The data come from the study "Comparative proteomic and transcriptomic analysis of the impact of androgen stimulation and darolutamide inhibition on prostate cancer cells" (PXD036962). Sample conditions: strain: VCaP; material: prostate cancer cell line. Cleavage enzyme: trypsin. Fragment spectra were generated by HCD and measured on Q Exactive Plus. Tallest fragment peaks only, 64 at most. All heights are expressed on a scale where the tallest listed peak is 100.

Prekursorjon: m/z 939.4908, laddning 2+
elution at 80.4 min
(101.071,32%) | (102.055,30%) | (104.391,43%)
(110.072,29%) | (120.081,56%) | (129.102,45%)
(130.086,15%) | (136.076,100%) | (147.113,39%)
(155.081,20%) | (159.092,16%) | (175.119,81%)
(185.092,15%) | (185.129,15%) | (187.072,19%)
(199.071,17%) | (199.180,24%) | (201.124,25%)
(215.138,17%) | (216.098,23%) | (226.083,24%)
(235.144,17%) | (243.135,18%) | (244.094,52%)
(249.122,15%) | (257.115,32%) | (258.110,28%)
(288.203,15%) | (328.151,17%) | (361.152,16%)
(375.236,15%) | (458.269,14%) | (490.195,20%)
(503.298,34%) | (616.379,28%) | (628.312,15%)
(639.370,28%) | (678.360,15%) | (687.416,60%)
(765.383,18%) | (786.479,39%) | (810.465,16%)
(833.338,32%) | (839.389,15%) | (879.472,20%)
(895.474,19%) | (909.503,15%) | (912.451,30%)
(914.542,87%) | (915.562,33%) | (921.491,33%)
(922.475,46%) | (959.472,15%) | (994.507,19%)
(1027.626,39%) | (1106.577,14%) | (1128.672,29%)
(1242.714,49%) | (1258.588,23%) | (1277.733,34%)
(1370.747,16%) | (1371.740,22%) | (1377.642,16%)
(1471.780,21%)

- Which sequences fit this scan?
  ENYTQNTIQVAIQSLR
ID confidence: confident

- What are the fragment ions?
  136.076  Imm-Y
914.542  y8
175.119  y1
687.416  y6
244.094  b2
1242.714  y11
786.479  y7
1027.626  y9
503.298  y4
833.338  b7-H2O
101.071  Imm-Q
102.055  a1
1128.672  y10
616.379  y5
201.124  internal SL
226.083  b2-H2O
216.098  a2
490.195  b4-H2O
215.138  internal TI
375.236  y3
185.129  internal AI
288.203  y2

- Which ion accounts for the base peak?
  m/z 136.076 is due to Imm-Y, that is, the immonium ion of tyrosine.

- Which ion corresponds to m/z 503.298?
  Peak m/z 503.298 -> y4: the last 4 residues (QSLR), charge 1+.